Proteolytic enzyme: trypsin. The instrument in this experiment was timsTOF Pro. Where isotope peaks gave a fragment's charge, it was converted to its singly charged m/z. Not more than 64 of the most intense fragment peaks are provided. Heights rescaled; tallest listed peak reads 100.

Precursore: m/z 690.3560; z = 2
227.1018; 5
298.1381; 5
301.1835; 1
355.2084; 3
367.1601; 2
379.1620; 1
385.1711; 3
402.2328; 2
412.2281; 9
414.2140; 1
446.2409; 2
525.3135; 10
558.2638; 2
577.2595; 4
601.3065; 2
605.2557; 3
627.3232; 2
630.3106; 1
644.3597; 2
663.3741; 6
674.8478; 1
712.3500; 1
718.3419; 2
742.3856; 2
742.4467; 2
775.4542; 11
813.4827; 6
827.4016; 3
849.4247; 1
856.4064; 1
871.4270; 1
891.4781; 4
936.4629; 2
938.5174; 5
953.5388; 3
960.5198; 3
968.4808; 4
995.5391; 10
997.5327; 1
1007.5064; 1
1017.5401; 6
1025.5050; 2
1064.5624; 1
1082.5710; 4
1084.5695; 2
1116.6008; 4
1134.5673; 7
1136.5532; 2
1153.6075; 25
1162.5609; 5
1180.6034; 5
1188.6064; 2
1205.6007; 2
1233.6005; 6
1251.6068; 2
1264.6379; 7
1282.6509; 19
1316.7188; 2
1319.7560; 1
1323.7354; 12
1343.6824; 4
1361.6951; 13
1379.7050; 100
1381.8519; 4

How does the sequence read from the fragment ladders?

Precursor m/z = 690.3560, charge = 2+, neutral mass = 1378.697 Da.

Starting from water plus a proton (19.018), the y series reads from the C-terminus:
y? 355.2084: +336.1906 = a gap of unknown composition
y? 412.2281: +57.0197 = G
y? 525.3135: +113.0854 = L/I
y? 775.4542: +250.1407 = a gap (could be H + L/I, in either order)
y? 938.5174: +163.0632 = Y
y? 995.5391: +57.0217 = G
y? 1082.5710: +87.0319 = S
y? 1153.6075: +71.0365 = A
y? 1282.6509: +129.0434 = E
Whole peptide (MH+) minus the last y ion: 97.05 = P

Reading the b ions from the N-terminus, with a proton (1.007) as the start:
b2 227.1018: +226.0945 = a gap (could be E + P, in either order)
b3 298.1381: +71.0363 = A
b4 385.1711: +87.0330 = S
b6 605.2557: +220.0846 = a gap (could be G + Y, in either order)
b7 718.3419: +113.0862 = L/I
b9 968.4808: +250.1389 = a gap (could be H + L/I, in either order)
b10 1025.5050: +57.0242 = G
b11 1162.5609: +137.0559 = H
b12 1233.6005: +71.0396 = A
End of the b ladder to MH+ - H2O: 128.09 = K

Joining the ladders at b 718.3419 and y 525.3135: 137.06 = H

The spectrum is assigned to PEASGYLHIGHAK, calculated mass 1378.699 Da. The ladders do not distinguish L from I.

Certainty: 99%
Peak labels:
227.1018	b2
298.1381	b3
355.2084	y3
367.1601	b4-H2O
379.1620	internal ASGY
385.1711	b4
412.2281	y4
414.2140	internal YLH
525.3135	y5
577.2595	a6
605.2557	b6
718.3419	b7
775.4542	y7
938.5174	y8
968.4808	b9
995.5391	y9
1025.5050	b10
1064.5624	y10-H2O
1082.5710	y10
1134.5673	a11
1153.6075	y11
1162.5609	b11
1205.6007	a12
1233.6005	b12
1264.6379	y12-H2O
1282.6509	y12
1379.7050	precursor